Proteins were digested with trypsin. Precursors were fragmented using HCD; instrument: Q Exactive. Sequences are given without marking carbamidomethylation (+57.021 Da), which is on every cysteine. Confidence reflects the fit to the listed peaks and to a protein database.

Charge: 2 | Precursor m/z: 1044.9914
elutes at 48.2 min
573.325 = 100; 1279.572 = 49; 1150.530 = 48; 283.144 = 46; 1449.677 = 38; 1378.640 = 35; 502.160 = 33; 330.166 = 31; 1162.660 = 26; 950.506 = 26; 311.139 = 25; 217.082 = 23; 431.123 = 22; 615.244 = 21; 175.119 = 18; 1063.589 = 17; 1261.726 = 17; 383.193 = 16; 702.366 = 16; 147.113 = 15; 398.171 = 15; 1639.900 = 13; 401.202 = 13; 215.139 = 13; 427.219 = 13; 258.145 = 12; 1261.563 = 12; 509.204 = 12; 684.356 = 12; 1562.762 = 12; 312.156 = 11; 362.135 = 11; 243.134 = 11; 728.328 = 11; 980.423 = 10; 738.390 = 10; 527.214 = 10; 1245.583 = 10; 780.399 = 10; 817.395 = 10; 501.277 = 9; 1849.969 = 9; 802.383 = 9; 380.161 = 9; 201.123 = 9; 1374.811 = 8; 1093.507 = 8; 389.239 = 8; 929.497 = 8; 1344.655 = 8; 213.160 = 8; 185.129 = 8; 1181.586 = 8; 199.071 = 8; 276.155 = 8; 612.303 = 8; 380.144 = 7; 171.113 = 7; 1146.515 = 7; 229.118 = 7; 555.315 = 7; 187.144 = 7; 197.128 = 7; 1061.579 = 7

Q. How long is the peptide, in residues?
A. Peptide length = 18 residues.

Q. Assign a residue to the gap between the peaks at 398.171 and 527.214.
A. The observed gap, 129.043, agrees with the residue mass of glutamate (E), 129.043.

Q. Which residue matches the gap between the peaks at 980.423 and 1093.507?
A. For a gap of 113.084, the match is leucine or isoleucine (L/I), with residue mass 113.084.

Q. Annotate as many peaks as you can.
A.
147.113,y(1)
276.155,y(2)
389.239,y(3)
573.325,y(5)
702.366,y(6)
817.395,y(7)
980.423,y(8)
1093.507,y(9)
1150.530,y(10)
1279.572,y(11)
1378.640,y(12)
1449.677,y(13)
1562.762,y(14)
311.139,b(2)
398.171,b(3)
527.214,b(4)
258.145,y(2)-H2O
555.315,y(5)-H2O
684.356,y(6)-H2O
1261.563,y(11)-H2O
380.161,b(3)-H2O
509.204,b(4)-H2O
283.144,a(2)
171.113,internal AV
185.129,internal LA
199.071,internal SE-H2O
201.123,internal SL
215.139,internal EL-CO
217.082,internal SE
229.118,internal VE
243.134,internal EL
312.156,internal SEL-H2O
330.166,internal SEL
362.135,internal YSE-H2O
380.144,internal YSE
401.202,internal SELA
427.219,internal EPSL

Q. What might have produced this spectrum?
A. FYSELAVEGLM(+31.99)DEPSLEK
Chance of being right: 90%

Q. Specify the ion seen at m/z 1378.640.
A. Assignment for m/z 1378.640: y(12), i.e. the last 12 residues (VEGLMDEPSLEK), charge 1+.

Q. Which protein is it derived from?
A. Extracellular solute-binding protein family 1 (Cthe_1020, A3DE73, Acetivibrio thermocellus), residues 257 to 274.

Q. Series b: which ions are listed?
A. b2, b3 and b4.

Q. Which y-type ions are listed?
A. y1, y2, y3, y5, y6, y7, y8, y9, y10, y11, y12, y13 and y14.